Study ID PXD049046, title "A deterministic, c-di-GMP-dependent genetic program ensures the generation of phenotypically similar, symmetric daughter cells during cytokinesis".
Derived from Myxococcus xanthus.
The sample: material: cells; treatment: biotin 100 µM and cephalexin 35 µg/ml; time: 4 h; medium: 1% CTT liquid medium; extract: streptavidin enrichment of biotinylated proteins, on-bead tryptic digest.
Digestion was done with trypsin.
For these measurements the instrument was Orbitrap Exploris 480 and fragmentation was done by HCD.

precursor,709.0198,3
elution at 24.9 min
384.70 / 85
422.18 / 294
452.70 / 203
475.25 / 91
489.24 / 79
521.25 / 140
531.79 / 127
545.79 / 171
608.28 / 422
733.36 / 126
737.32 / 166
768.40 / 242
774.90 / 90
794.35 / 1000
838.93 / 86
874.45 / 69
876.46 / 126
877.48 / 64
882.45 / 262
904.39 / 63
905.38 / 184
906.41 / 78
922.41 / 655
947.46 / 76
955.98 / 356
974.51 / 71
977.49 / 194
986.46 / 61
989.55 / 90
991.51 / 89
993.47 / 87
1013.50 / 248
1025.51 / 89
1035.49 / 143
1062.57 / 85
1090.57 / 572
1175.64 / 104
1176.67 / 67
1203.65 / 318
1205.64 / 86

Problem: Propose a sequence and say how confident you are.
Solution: VDFSQRPFLIQGESVSC[Carbamidomethyl]R [99%]

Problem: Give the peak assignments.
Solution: y7 = 794.35 | y8 = 922.41 | b9 = 1090.57 | y5 = 608.28 | y16²⁺ = 955.98 | b10 = 1203.65 | y3 = 422.18 | y15²⁺ = 882.45 | y17²⁺ = 1013.50 | y8-H2O²⁺ = 452.70 | b8 = 977.49 | y8-NH3 = 905.38 | b9²⁺ = 545.79 | y6 = 737.32 | y9 = 1035.49 | y4 = 521.25 | b6 = 733.36 | y13²⁺ = 774.90 | y14²⁺ = 838.93 | a9 = 1062.57 | b8²⁺ = 489.24 | y16-NH3²⁺ = 947.46 | y8-H2O = 904.39

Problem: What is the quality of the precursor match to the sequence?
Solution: The error is -2.2 ppm, given a calculated m/z of 709.0214.

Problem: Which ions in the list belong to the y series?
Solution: y3, y4, y5, y6, y7, y8, y9, y13, y14, y15, y16 and y17.

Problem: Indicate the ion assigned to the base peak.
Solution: m/z 794.35 is assigned as y7, that is, the last 7 residues (GESVSCR), charge 1+.

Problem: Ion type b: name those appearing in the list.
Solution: b6, b8, b9 and b10.